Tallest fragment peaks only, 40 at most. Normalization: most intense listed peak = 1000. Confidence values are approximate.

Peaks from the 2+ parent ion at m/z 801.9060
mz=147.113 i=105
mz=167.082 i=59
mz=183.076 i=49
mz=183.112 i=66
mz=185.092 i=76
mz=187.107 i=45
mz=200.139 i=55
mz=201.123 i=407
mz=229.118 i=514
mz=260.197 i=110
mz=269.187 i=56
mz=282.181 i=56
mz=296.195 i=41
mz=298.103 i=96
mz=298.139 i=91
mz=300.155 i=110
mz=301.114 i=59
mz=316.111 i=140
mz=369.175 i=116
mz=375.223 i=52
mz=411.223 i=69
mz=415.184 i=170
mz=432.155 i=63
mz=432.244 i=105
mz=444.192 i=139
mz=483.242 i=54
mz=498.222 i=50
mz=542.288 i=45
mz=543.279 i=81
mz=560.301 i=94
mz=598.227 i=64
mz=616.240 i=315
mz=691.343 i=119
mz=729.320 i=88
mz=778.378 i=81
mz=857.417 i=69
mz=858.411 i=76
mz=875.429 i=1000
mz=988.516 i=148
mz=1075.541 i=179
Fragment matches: y1 +K 147.113, y2 +L 260.197, y3 +D 375.223, y4 +G 432.244, y5 +Q 560.301, y6 +M 691.343, y7 +S 778.378, y8 +P 875.429, y9 +L 988.516, y10 +S 1075.541, b2 +VE 229.118, b3 +A 300.155, b4 +D 415.184, y5-H2O 542.288, y5-NH3 543.279, y8-H2O 857.417, y8-NH3 858.411, a2 201.123, internal-PS-H2O 167.082, internal-PS 185.092, internal-EAD-H2O 298.103, internal-QGD 301.114, internal-EAD 316.111, internal-MQGD 432.155, internal-PSMQ 444.192, internal-PSMQGD 616.240
Match: VEADLSLPSMQGDLK
How sure: very strong, 98%
PTMs: none | Chemical formula: C68H115N17O25S | Theoretical neutral mass: 1601.7971 Da | Share of listed intensity explained: 83% | Backbone bonds with an ion: 13 of 14 | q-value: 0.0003 | Organism: Homo sapiens

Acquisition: Biological source: Homo sapiens. Conditions of this sample: material: cells; extract: streptavidin pull-down of biotinylated proteins. Digestion enzyme: trypsin. Data acquired on Q Exactive HF. Peaks come from MaxQuant's processed lists, in which most multiply charged fragments are given as 1+.